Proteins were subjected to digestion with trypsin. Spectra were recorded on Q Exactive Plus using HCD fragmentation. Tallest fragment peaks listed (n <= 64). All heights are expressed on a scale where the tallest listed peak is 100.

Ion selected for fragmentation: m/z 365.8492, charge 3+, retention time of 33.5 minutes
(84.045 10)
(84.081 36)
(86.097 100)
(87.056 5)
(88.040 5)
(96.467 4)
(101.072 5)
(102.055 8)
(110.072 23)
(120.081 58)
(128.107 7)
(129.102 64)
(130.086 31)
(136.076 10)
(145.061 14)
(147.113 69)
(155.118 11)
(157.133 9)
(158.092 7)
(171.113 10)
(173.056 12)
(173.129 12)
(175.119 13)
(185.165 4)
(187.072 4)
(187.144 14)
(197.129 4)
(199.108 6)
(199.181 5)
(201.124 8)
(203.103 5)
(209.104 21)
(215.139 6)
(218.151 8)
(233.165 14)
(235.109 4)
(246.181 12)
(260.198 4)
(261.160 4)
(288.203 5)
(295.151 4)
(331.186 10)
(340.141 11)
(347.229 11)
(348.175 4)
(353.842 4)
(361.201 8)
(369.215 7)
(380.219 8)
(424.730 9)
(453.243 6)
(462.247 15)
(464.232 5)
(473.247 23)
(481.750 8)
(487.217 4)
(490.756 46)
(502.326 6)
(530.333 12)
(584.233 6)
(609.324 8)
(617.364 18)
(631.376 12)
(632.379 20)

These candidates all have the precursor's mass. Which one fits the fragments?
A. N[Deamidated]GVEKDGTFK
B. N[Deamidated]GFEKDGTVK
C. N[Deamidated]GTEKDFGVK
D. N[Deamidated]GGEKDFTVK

Best fit: D

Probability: 0.99
Peak assignments: y1+ +K 147.113, y2+ +V 246.181, y3+ +T 347.229, y5+ +DF 609.324, y6++ +K 369.215, y8++ +GE 462.247, y9++ +G 490.756, b2+ +N[Deamidated]G 173.056, b5+ +GEK 487.217, y1-H2O+ 129.102, y1-NH3+ 130.086, y7-H2O++ 424.730, y8-H2O++ 453.243, y9-H2O++ 481.750, b5-H2O++ 235.109, b6-H2O+ 584.233, a1+ 88.040, a2+ 145.061, Imm-E-H2O 84.045, Imm-K-NH3 84.081, Imm-E 102.055, Imm-F 120.081